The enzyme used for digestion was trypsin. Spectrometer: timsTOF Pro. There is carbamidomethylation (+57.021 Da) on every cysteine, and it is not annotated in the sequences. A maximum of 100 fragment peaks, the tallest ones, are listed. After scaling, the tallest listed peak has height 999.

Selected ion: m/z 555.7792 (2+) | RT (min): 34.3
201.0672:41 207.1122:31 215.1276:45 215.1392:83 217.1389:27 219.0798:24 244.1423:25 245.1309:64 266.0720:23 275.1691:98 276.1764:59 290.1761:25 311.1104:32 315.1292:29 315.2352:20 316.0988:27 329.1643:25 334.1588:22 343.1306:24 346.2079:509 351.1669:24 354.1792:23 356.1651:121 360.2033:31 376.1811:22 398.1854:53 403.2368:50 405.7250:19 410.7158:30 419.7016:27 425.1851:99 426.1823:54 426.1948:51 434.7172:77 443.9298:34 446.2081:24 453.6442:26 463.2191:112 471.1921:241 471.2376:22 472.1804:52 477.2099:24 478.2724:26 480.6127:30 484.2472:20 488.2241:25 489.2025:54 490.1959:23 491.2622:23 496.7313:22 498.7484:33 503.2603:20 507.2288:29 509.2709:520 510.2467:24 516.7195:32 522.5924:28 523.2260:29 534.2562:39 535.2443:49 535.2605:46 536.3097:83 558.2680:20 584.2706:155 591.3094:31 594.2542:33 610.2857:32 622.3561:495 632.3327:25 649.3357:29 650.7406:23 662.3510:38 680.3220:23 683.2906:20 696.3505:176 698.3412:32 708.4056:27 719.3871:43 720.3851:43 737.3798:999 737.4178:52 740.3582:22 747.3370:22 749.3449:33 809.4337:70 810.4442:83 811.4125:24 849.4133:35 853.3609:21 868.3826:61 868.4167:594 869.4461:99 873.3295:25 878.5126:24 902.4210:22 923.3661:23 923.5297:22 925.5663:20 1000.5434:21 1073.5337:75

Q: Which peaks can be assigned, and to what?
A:
m/z 215.14: a(2)+
m/z 245.13: int(LM)
m/z 275.17: y(3)+
m/z 346.21: y(4)+
m/z 356.17: b(3)-H2O+
m/z 426.19: y(8)-NH3++
m/z 434.72: y(8)++
m/z 463.22: int(DLYA)
m/z 471.19: b(4)-H2O+
m/z 489.20: b(4)+
m/z 491.26: y(9)++
m/z 509.27: y(5)+
m/z 584.27: b(5)-H2O+
m/z 622.36: y(6)+
m/z 737.38: y(7)+
m/z 747.34: b(6)-H2O+
m/z 868.42: y(8)+

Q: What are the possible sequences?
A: ELMDLYAAGK
Conf.: confident
Competing matches: -

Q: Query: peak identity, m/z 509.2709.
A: The identity of the m/z 509.2709 peak is y(5)+: the last 5 residues (YAAGK), charge 1+.